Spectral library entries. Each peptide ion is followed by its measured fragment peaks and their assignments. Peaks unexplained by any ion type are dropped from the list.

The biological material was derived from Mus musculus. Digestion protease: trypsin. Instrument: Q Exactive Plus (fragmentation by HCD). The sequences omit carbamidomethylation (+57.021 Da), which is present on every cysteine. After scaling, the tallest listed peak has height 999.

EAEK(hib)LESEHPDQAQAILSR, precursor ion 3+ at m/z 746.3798
1235.648 | 85 [y_11]
1098.594 | 999 [y_10]
1081.567 | 43 [y_10-NH3]
1001.541 | 119 [y_9]
954.497 | 87 [y_16++]
886.516 | 177 [y_8]
869.491 | 39 [y_8-NH3]
847.432 | 323 [y_15++]
838.925 | 41 [y_15-NH3++]
790.889 | 227 [y_14++]
781.884 | 144 [y_14-H2O++]
758.457 | 114 [y_7]
726.370 | 153 [y_13++]
687.419 | 82 [y_6]
618.331 | 142 [y_11++]
609.324 | 86 [y_11-H2O++]
559.359 | 119 [y_5]
549.799 | 83 [y_10++]
526.252 | 86 [b_4-H2O]
488.321 | 44 [y_4]
415.220 | 39 [int(AEK(hib))]
375.235 | 82 [y_3]
354.142 | 92 [int(SEH)]
344.182 | 99 [int(EK(hib))]
326.173 | 144 [int(EK(hib)-H2O)]
312.120 | 51 [b_3-H2O]
267.109 | 56 [int(EH)]
262.152 | 55 [y_2]
243.133 | 47 [int(LE)]
215.139 | 48 [int(LE-CO)]
201.088 | 103 [b_2]
183.077 | 117 [b_2-H2O]
175.120 | 102 [y_1]
173.093 | 204 [a_2]
110.072 | 282 [immonium H]
102.055 | 85 [a_1]
How sure: good

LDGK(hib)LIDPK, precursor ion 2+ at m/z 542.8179
971.542 | 130 [y_8]
856.518 | 113 [y_7]
799.494 | 22 [y_6]
613.359 | 59 [b_5]
595.346 | 31 [b_5-H2O]
585.364 | 115 [y_5]
500.273 | 116 [b_4]
482.263 | 67 [b_4-H2O]
472.277 | 87 [y_4]
387.188 | 197 [int(DGK(hib))]
385.245 | 81 [int(GK(hib)L)]
359.193 | 90 [y_3]
342.203 | 21 [int(LID)]
272.160 | 108 [int(GK(hib))]
244.166 | 999 [y_2]
229.119 | 87 [b_2]
226.156 | 107 [y_2-H2O]
201.124 | 120 [a_2]
147.113 | 130 [y_1]
130.087 | 35 [y_1-NH3]
129.103 | 121 [y_1-H2O]
How sure: good